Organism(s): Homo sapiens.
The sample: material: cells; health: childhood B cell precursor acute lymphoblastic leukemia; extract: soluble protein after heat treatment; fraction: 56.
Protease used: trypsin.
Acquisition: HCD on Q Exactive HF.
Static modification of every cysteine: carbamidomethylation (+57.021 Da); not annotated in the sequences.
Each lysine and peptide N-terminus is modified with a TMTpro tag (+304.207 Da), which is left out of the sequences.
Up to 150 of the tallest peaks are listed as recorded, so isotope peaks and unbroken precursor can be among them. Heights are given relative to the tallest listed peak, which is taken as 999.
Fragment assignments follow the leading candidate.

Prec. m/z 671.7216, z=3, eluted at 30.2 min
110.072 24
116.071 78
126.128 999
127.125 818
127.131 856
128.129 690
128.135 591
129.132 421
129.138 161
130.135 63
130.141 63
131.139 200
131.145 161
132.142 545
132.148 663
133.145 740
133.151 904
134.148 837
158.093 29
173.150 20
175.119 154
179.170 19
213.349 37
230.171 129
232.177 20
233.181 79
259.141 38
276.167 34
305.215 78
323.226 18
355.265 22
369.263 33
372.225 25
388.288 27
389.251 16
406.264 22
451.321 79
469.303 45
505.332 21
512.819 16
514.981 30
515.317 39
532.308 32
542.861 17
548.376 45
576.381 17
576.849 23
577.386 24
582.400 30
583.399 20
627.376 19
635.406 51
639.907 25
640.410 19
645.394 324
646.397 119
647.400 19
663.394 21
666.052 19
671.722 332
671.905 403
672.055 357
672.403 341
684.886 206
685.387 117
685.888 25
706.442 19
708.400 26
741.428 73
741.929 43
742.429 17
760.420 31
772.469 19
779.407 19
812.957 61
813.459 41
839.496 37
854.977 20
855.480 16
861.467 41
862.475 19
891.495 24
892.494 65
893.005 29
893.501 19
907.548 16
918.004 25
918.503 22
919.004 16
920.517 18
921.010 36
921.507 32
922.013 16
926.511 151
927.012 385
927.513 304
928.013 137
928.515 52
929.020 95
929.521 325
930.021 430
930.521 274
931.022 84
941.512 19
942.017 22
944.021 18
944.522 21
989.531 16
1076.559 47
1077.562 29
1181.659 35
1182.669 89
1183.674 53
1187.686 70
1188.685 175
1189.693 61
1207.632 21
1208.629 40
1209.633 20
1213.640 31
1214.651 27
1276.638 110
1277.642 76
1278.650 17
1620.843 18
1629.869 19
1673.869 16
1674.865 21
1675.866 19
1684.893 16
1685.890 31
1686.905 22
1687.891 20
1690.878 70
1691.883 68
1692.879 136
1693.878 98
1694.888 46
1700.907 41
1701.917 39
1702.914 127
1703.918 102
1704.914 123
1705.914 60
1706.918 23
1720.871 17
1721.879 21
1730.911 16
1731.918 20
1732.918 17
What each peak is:
175.119 y1
276.167 y2
389.251 y3
532.308 y4
645.394 y5
760.420 y6
861.467 y7
989.531 y8
1076.559 y9
1276.638 y11
369.263 b1++
469.303 b3++
512.819 b4++
576.849 b5++
627.376 b6++
684.886 b7++
741.428 b8++
812.957 b9++
158.093 y1-NH3
259.141 y2-NH3
372.225 y3-NH3
666.052 prec-NH3+++
671.722 prec+++
305.215 intact tag
126.128 tag reporter
127.125 tag reporter
127.131 tag reporter
128.129 tag reporter
128.135 tag reporter
129.132 tag reporter
129.138 tag reporter
130.135 tag reporter
130.141 tag reporter
131.139 tag reporter
131.145 tag reporter
132.142 tag reporter
132.148 tag reporter
133.145 tag reporter
133.151 tag reporter
134.148 tag reporter
646.397 y5 isotope
647.400 y5 2nd isotope
672.055 prec+++ isotope
685.387 b7++ isotope
685.888 b7++ 2nd isotope
741.929 b8++ isotope
742.429 b8++ 2nd isotope
813.459 b9++ isotope
862.475 y7 isotope
1077.562 y9 isotope
1277.642 y11 isotope
1278.650 y11 2nd isotope
Top candidate: KGE[+14.0157]SQTDIE[+14.0157]ITR (prob. 90%)
PTMs: methylation on E3 and methylation on E9
Share of listed intensity explained: 64%
Bond coverage: 10 of 11
Protein match: T-complex protein 1 subunit gamma (CCT3, P49368)
Residues: 249-260
Residues whose order the peaks leave open: G2-E3